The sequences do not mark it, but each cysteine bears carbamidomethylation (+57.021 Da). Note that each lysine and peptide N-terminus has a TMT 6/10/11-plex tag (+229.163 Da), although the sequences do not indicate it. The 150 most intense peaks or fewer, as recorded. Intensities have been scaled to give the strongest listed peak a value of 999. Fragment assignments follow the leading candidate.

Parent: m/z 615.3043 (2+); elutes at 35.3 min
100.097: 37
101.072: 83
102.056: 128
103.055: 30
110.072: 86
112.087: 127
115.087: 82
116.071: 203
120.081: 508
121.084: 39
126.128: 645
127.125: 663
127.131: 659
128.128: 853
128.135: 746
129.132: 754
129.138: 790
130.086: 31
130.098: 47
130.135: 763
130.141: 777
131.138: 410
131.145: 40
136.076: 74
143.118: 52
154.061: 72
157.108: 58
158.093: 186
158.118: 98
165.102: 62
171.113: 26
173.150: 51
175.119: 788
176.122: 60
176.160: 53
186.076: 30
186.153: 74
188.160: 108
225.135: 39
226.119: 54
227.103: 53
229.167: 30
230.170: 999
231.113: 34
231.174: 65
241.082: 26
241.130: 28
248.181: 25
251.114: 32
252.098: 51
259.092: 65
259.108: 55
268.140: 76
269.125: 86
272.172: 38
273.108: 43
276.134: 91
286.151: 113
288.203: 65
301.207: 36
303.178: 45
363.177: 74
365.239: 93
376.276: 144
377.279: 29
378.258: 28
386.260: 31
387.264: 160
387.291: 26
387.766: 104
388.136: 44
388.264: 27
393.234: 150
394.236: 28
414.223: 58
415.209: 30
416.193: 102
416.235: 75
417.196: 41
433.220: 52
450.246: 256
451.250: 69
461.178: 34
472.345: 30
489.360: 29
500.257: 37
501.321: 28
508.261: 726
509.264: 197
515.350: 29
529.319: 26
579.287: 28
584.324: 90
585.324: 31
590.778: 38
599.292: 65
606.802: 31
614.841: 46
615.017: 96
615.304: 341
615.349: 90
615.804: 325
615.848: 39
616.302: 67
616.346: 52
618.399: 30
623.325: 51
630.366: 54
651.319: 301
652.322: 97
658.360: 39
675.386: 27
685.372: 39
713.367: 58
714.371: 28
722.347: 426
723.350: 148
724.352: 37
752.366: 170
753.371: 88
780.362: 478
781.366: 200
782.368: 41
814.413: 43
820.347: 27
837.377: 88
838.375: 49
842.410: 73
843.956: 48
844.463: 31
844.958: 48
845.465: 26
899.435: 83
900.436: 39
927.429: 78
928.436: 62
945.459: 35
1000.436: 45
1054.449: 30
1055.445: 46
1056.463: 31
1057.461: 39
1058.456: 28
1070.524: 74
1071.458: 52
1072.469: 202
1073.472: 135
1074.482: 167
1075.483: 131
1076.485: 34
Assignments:
ion	m/z
imm Q	101.07
imm E	102.06
imm R-NH3	112.09
imm F	120.08
imm F M+1	121.08
reporter	126.13
reporter	127.13
reporter	127.13
reporter	128.13
reporter	128.14
reporter	129.13
reporter	129.14
reporter	130.14
reporter	130.14
reporter	131.14
reporter	131.15
imm Y	136.08
y1-H2O	157.11
y1-NH3	158.09
y1	175.12
y1 M+1	176.12
intact tag	230.17
intact tag M+1	231.17
internal-DE[Methyl]-H2O	241.08
internal-DE[Methyl]	259.09
internal-E[Methyl]E	273.11
internal-FQ	276.13
y2-NH3	286.15
y2	303.18
a1	365.24
internal-DE[Methyl]E	388.14
b1	393.23
b1 M+1	394.24
y3-NH3	433.22
y3	450.25
y3 M+1	451.25
b2	508.26
b2 M+1	509.26
y4	579.29
precursor^2	615.30
precursor^2 M+1	615.80
precursor^2 M+2	616.30
a3	623.33
b3	651.32
b3 M+1	652.32
y5	722.35
y5 M+1	723.35
y5 M+2	724.35
a4	752.37
a4 M+1	753.37
b4	780.36
b4 M+1	781.37
b4 M+2	782.37
y6-NH3	820.35
y6	837.38
y6 M+1	838.38
a5	899.44
a5 M+1	900.44
b5	927.43
b5 M+1	928.44
What it could be:
1) YDE[Methyl]EFQR (90%)
Elemental formula: C52[13C]4H81N12[15N]O18
Calculated mass: 1228.5927 Da
Intensity explained: 75%
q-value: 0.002
Protein: Exportin-2 (Cse1l, Q9ERK4)
Order not fixed by the main ion series: none

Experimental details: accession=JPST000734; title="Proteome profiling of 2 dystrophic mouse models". Sample origin: Mus musculus. Recorded for this sample: strain: C57BL/6 background; material: tibialis anterior muscle; health: mixed: healthy and Duchenne muscular dystrophy models; time: 16 weeks of age; multiplexed genotypes: wild type, mdx, mdx52 (3 mice each); fraction: IEF fraction 35. The peptides come from proteins digested with trypsin. The measurements used Q Exactive as the mass spectrometer and HCD for fragmentation.